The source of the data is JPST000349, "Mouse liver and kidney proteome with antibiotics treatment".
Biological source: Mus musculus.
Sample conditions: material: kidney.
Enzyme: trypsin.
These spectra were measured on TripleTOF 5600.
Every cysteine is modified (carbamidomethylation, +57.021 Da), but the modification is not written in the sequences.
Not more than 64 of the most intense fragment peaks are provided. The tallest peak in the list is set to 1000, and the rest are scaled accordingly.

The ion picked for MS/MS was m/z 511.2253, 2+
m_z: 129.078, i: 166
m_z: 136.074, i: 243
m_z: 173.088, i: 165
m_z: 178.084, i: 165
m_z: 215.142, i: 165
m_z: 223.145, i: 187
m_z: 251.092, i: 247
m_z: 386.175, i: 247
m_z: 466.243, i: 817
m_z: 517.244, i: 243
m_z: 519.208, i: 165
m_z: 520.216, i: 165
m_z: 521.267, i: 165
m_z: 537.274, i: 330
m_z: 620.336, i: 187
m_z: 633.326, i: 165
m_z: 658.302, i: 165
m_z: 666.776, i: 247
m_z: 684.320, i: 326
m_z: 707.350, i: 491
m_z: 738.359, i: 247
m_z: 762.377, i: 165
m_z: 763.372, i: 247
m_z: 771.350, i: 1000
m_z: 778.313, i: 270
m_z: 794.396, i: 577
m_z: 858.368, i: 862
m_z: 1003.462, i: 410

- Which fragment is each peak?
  {"y4": 466.243, "y5": 537.274, "y6": 684.320, "y7": 771.350, "y7(2+)": 386.175, "y8": 858.368, "y7-CH4SO": 707.350, "immonium Y": 136.074}

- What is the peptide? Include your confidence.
  YSSM[Oxidation]ASGFR
Confidence in the match: confident, 99%

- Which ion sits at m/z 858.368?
  The peak at m/z 858.368 is y8: the last 8 residues (SSMASGFR), charge 1+.

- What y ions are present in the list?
  y4, y5, y6, y7 and y8.